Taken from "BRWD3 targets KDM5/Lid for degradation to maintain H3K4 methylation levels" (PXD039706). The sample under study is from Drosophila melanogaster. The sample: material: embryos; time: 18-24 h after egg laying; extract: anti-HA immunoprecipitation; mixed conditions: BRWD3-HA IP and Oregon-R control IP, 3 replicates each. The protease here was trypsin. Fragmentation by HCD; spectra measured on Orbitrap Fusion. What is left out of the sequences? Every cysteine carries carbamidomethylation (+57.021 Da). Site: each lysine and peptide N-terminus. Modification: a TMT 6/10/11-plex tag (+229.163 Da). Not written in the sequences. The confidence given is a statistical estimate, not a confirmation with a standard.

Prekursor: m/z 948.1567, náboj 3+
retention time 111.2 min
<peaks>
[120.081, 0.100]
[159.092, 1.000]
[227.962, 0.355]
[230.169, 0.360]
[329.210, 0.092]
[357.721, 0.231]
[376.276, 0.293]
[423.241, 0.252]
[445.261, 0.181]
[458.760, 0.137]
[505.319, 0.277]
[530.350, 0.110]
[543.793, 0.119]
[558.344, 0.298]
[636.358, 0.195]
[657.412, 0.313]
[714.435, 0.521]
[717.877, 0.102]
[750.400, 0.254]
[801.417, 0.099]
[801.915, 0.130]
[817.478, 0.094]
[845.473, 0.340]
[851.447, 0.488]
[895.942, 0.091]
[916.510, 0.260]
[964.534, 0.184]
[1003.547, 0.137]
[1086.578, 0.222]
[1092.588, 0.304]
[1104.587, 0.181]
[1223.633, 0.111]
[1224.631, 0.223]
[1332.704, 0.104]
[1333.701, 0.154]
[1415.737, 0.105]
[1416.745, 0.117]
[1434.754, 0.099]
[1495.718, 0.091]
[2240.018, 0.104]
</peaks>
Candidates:
1) SQIVGMASTLDTWMGAITNMEK | almost certain, 99%
Mods: only the fixed ones
Intensity explained: 75%
Ions assigned:
imm W 159.092
whole tag 230.169
y1 376.276
b2 445.261
y2 505.319
a3 530.350
b3 558.344
y3 636.358
b4 657.412
b5 714.435
y4 750.400
a6 817.478
b6 845.473
y5 851.447
b7 916.510
y6 964.534
b8 1003.547
b9-H2O 1086.578
y8 1092.588
b9 1104.587
y9 1223.633
b11 1332.704
b11 M+1 1333.701
b12-H2O 1415.737
b12-H2O M+1 1416.745